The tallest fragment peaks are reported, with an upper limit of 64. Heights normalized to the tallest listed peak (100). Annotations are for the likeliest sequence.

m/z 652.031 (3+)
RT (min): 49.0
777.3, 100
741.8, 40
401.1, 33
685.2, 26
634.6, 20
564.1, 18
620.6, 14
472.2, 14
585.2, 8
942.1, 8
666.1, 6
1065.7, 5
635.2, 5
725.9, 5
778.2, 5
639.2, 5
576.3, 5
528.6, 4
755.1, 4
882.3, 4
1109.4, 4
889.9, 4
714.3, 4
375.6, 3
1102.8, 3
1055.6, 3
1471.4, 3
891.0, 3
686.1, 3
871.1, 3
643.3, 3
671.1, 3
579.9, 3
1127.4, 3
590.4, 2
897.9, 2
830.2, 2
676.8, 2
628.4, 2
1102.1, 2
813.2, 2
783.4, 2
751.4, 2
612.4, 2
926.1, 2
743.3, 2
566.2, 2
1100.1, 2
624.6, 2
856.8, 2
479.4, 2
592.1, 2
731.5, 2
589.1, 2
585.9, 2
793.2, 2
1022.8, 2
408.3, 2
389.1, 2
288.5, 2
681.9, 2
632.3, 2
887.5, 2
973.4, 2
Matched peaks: y3 401.1; y4 472.2; y5 585.2; y6 714.3; b7 743.3; b11 1127.4; b11^2+ 564.1; b12^2+ 620.6; b13^2+ 685.2; b14^2+ 741.8; b15^2+ 777.3
Proposed peptide: KGLEPAFIEAALEIAPER
Estimated confidence: 90%
Modifications: none | Share of listed intensity explained: 60% | Cleavages seen: 6 of 17 | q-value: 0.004 | Protein: 23S rRNA m(5)U-1939 methyltransferase (C8U37_10689, A0A2T5IMB5) | Organism: Trichococcus patagoniensis

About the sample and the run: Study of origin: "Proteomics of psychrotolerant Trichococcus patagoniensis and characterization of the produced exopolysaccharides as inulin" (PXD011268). Organism: Trichococcus patagoniensis. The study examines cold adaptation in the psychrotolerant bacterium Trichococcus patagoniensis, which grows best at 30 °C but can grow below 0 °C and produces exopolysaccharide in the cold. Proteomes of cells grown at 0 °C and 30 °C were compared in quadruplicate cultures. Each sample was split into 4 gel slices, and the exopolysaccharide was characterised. The sample: strain: DSM 18806T; material: cells; treatment: growth at 30 °C; extract: French press lysate, in-gel tryptic digest; fraction: gel slice b. For digestion, trypsin was used. Fragmentation: CID; instrument: LTQ Orbitrap. Low-resolution MS/MS; allow 0.5 m/z on fragment masses.